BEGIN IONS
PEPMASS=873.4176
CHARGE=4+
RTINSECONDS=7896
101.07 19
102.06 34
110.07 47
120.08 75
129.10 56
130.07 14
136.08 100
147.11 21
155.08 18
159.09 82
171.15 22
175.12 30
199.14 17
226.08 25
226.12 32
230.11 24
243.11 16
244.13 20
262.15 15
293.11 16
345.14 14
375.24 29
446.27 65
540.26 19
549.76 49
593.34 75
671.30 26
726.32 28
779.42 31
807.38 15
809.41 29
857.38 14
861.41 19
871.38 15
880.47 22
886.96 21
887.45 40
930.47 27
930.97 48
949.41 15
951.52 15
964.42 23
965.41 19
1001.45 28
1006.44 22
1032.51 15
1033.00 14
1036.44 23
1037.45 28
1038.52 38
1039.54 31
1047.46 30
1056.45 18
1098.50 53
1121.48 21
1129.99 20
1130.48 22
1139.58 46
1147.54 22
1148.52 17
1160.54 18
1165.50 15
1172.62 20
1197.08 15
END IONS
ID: TQDLDPGHNYIFGFHPHGIFVPGAFGNFC[Carbamidomethyl]TK
Conf.: low
Measured neutral mass: 3489.641 Da
Labelled peaks:
- imm. Y, 136.08
- imm. F, 120.08
- y_1-H2O, 129.10
- y_10, 1098.50
- y_10^2+, 549.76
- imm. H, 110.07
- internal PGA, 226.12
- y_9, 1001.45
- y_6, 726.32
- b_2, 230.11
- b_20^2+, 1147.54
- y_1, 147.11
- imm. Q, 101.07
- b_21^2+, 1197.08
- b_3, 345.14
Looks chimeric with: MTVAHMWFDNQIHEADTTENQSGVSFDKTSATWFALSR/5 at m/z 872.60, with y_1 175.12, y_2 262.15, y_3 375.24, y_4 446.27, b_5 540.26, y_5 593.34, b_6 671.30, y_6 779.42, b_7 857.38, y_7 880.47, y_10 1139.58

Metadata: Sample source (organism): Mus musculus. Conditions of this sample: genotype: wild type; material: kidney; extract: integral membrane fraction (carbonate-extracted); time: adult. Digested with trypsin.